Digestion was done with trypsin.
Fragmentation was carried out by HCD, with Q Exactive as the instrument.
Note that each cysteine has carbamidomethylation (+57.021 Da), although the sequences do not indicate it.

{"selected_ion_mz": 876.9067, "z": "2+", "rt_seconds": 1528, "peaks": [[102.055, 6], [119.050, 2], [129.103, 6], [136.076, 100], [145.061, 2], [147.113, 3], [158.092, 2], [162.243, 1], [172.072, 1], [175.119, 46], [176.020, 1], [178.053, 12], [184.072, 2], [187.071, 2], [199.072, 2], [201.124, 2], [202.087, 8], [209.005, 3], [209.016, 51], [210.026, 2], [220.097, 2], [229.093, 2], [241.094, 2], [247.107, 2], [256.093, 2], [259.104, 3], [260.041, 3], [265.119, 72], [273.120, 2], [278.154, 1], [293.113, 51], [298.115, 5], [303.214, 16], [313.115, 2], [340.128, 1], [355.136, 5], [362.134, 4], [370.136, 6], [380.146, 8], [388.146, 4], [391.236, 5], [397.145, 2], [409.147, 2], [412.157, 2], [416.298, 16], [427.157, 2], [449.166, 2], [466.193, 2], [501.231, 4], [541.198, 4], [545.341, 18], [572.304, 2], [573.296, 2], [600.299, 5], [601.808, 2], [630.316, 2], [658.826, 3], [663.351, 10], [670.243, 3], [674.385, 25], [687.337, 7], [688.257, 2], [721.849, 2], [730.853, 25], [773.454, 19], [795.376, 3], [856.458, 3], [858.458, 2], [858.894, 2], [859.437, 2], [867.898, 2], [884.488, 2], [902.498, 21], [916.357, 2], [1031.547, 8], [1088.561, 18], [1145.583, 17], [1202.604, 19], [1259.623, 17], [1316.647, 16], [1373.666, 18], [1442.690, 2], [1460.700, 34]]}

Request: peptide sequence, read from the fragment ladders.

The precursor, m/z 876.9067 with charge state 2+, has neutral mass 1751.799 Da.

Take water plus a proton (19.018) as the start and read the y series from the C-terminus:
y1 175.119: +156.101 = R
y2 303.214: +128.095 = K
y3 416.298: +113.084 = L/I
y4 545.341: +129.043 = E
y5 674.385: +129.044 = E
y6 773.454: +99.069 = V
y7 902.498: +129.044 = E
y8 1031.547: +129.049 = E
y9 1088.561: +57.014 = G
y10 1145.583: +57.022 = G
y11 1202.604: +57.021 = G
y12 1259.623: +57.019 = G
y13 1316.647: +57.024 = G
y14 1373.666: +57.019 = G
y15 1460.700: +87.034 = S
MH+ exceeds the last y ion by 292.11, corresponding to possibly E + Y

With a proton (1.007) as the starting point, the b ladder from the N-terminus reads:
b2 293.113: +292.106 = possibly E + Y
b3 380.146: +87.033 = S

Combined: (292.106 Da)SGGGGGGEEVEELKR. These steps give only the mass of each gap. Each L may be isoleucine.

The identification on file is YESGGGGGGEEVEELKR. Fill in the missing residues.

YE weighs 292.106, for the gap of 292.106.
The peptide's calculated mass is 1751.796 Da.

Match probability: 99%
Interpreted peaks: Imm-E at 102.06, Imm-Y at 136.08, SG internal at 145.06, y_1-17 at 158.09, GGG internal at 172.07, y_1 at 175.12, GE internal at 187.07, GGGG internal at 229.09, SGGG internal at 259.10, a_2 at 265.12, b_2 at 293.11, y_2 at 303.21, b_3-18 at 362.13, b_3 at 380.15, y_3 at 416.30, y_4 at 545.34, y_10^2 at 573.30, y_11^2 at 601.81, y_12^2 at 630.32, y_13^2 at 658.83, y_5 at 674.39, y_14^2 at 687.34, y_15-18^2 at 721.85, y_15^2 at 730.85, y_6 at 773.45, y_16^2 at 795.38, precursor-18^2 at 867.90, y_7-18 at 884.49, y_7 at 902.50, y_8 at 1031.55, y_9 at 1088.56, y_10 at 1145.58, y_11 at 1202.60, y_12 at 1259.62, y_13 at 1316.65, y_14 at 1373.67, y_15-18 at 1442.69, y_15 at 1460.70